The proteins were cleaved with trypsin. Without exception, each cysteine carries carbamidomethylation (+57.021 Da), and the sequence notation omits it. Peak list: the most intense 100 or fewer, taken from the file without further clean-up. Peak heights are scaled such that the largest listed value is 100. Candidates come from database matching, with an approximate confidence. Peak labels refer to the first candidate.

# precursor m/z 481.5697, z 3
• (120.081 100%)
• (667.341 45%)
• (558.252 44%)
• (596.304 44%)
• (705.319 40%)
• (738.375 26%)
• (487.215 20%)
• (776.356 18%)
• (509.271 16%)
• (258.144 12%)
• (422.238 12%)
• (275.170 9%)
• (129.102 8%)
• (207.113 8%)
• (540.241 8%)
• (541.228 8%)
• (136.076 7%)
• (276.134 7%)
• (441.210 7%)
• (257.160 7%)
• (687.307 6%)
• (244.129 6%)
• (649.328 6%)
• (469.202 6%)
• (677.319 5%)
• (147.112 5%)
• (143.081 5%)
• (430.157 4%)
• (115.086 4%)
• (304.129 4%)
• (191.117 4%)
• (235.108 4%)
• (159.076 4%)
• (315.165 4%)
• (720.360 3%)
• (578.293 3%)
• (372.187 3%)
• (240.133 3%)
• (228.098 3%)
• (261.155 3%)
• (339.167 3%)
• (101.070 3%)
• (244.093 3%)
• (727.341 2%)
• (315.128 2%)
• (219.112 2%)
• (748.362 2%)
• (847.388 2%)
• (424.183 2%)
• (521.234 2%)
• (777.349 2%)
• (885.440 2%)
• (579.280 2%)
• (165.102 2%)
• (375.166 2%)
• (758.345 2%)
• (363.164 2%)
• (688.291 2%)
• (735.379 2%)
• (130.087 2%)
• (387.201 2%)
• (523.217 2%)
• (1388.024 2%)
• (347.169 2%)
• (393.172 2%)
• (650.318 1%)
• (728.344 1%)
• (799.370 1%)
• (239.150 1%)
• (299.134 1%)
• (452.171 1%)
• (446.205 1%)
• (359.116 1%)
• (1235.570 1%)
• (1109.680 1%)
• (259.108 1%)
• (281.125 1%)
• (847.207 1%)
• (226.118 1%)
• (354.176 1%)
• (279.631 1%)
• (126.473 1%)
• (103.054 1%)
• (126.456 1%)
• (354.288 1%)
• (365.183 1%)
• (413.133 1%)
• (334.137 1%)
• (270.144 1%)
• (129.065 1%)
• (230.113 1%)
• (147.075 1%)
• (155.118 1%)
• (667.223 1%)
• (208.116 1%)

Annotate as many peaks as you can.
ion	m/z
y1+ +K	147.112
y2+ +Q	275.170
y3+ +F	422.238
y4+ +S	509.271
y5+ +S	596.304
y6+ +A	667.341
y7+ +A	738.375
y8+ +F	885.440
b2+ +KD	244.129
b3+ +Q	372.187
b4+ +D	487.215
b5+ +A	558.252
b5++	279.631
b6+ +F	705.319
b7+ +A	776.356
b8+ +A	847.388
y1-H2O+	129.102
y1-NH3+	130.087
y2-H2O+	257.160
y2-NH3+	258.144
y5-H2O+	578.293
y5-NH3+	579.280
y6-H2O+	649.328
y6-NH3+	650.318
y7-H2O+	720.360
b2-H2O+	226.118
b3-H2O+	354.176
b4-H2O+	469.202
b4-H2O++	235.108
b5-H2O+	540.241
b5-NH3+	541.228
b6-H2O+	687.307
b6-NH3+	688.291
b7-H2O+	758.345
a6+	677.319
a7+	748.362
internal AA-CO	115.086
internal AA	143.081
internal AS	159.076
internal AF-CO	191.117
internal AF	219.112
internal AAS	230.113
internal DQ	244.093
internal FQ	276.134
internal QDA	315.128
internal DAF	334.137
internal DQD	359.116
internal SFQ	363.164
internal DQDA	430.157
immonium Q	101.070
immonium F	120.081

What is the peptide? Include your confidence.
* KDQDAFAASSFQK (very high)